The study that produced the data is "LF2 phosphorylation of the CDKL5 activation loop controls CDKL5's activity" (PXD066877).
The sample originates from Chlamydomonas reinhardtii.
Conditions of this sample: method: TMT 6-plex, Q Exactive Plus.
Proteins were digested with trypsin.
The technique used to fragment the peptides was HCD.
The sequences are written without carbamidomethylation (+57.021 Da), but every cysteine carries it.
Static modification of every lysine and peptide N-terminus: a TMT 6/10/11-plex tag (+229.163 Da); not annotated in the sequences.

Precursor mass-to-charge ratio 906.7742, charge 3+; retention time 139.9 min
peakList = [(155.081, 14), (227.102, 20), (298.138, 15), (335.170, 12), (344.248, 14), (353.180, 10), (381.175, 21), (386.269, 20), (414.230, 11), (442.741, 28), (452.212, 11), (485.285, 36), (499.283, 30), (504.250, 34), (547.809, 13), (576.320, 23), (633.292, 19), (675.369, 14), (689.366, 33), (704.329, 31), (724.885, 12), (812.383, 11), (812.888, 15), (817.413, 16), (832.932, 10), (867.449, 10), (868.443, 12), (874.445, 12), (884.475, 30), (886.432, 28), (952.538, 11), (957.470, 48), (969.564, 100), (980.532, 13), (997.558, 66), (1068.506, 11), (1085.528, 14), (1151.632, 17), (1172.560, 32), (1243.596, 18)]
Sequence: RPSQEGLPGPEASQAS[Phospho]LAESQGGR, probability 99%
Chemical formula: C106[13C]4H182N34[15N]O43P
Mass error: +1.3 ppm
Intensity explained: 84%
Backbone bonds with an ion: 12 of 23
Stretches of unproven order: P2-E5, P10-E11, S13-S16, S20-R24
Fragment matches: 504.250: y(5)+, 633.292: y(6)+, 704.329: y(7)+, 817.413: y(8)+, 386.269: b(1)+, 414.230: b(5)++, 884.475: b(6)+, 442.741: b(6)++, 997.558: b(7)+, 499.283: b(7)++, 547.809: b(8)++, 1151.632: b(9)+, 576.320: b(9)++, 689.366: b(11)++, 724.885: b(12)++, 886.432: y(9)-H3PO4+, 957.470: y(10)-H3PO4+, 1085.528: y(11)-H3PO4+, 1172.560: y(12)-H3PO4+, 1243.596: y(13)-H3PO4+, 812.383: y(17)-H3PO4++, 867.449: b(6)-NH3+, 980.532: b(7)-NH3+, 969.564: a(7)+, 155.081: int(PG), 227.102: int(PE), 298.138: int(PEA), 381.175: int(PGPE), 452.212: int(PGPEA), 812.888: y(17)-H3PO4++ M+1